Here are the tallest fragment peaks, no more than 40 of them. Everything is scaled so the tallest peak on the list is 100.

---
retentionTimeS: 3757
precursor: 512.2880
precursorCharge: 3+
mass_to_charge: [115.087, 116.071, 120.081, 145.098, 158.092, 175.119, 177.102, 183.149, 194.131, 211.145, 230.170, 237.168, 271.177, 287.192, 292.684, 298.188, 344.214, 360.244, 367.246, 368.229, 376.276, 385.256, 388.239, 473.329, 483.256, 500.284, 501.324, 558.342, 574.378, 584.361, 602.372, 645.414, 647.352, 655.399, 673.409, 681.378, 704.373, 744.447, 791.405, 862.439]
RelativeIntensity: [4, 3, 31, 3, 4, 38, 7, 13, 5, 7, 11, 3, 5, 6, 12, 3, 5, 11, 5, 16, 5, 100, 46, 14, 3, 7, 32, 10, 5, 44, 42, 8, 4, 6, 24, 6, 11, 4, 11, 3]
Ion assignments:
| m/z | ion |
|---|---|
| 385.256 | y(3) |
| 388.239 | b(2) |
| 584.361 | b(4)-H2O |
| 602.372 | b(4) |
| 175.119 | y(1) |
| 501.324 | b(3) |
| 120.081 | imm F |
| 673.409 | b(5) |
| 368.229 | y(3)-NH3 |
| 473.329 | a(3) |
| 183.149 | PL-CO internal |
| 360.244 | a(2) |
| 230.170 | intact tag |
| 704.373 | y(6) |
| 791.405 | y(7) |
| 645.414 | a(5) |
| 211.145 | PL internal |
| 500.284 | y(4) |
| 287.192 | b(1) |
| 655.399 | b(5)-H2O |
| 271.177 | y(2)-NH3 |
| 574.378 | a(4) |
| 367.246 | y(3)-H2O |
| 158.092 | y(1)-NH3 |
| 744.447 | b(6) |
| 647.352 | y(5) |
| 862.439 | y(8) |
| 483.256 | y(4)-NH3 |
Sequences that fit:
  (tmt)-GTITAASGFDPLR: 0.99
Theoretical neutral mass: 1533.8354 Da
Error: +4.4 ppm
Matched intensity: 89%
Bonds covered: 11 of 12
From protein: Annexin A11 (Anxa11, P97384)
Protein positions: 190-202
Organism: Mus musculus
Observed mass: 1533.842 Da
Order not fixed by the main ion series: P11-L12

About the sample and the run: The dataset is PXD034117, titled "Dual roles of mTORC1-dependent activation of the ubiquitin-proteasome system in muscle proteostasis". Derived from Mus musculus. Sample details: material: skeletal muscle. The peptides result from digestion with trypsin. Recorded on Q Exactive HF.